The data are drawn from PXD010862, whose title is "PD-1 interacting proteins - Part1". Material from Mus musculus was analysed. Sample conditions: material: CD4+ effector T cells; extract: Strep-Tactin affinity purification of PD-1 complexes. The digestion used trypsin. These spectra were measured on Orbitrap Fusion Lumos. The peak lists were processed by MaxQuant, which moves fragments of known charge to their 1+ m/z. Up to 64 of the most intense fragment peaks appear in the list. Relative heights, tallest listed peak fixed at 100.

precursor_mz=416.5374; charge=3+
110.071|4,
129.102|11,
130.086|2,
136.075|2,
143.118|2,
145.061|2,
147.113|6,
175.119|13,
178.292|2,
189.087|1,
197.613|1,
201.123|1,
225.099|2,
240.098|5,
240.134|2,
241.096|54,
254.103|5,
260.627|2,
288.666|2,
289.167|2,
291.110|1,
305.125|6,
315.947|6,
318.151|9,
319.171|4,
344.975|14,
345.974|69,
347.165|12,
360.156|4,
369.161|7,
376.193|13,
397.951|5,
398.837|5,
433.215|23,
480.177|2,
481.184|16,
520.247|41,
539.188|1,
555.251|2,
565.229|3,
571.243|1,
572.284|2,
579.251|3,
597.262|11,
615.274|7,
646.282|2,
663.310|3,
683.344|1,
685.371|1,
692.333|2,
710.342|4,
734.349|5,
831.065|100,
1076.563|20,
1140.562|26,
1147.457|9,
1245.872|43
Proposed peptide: STSHTTISGGGSR
Certainty: confident
Modifications: none
Intensity explained: 20%
Cleavages seen: 7 of 12
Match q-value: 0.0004
Protein's organism: Homo sapiens
Observed mass: 1246.590 Da
Cleavage: one end was not made by the enzyme
Peak annotations:
- 110.071: H immonium
- 175.119: y1
- 189.087: b2
- 260.627: y6^2
- 319.171: y3
- 376.193: y4
- 433.215: y5
- 520.247: y6
- 597.262: b6-H2O
- 615.274: b6
- 710.342: b7-H2O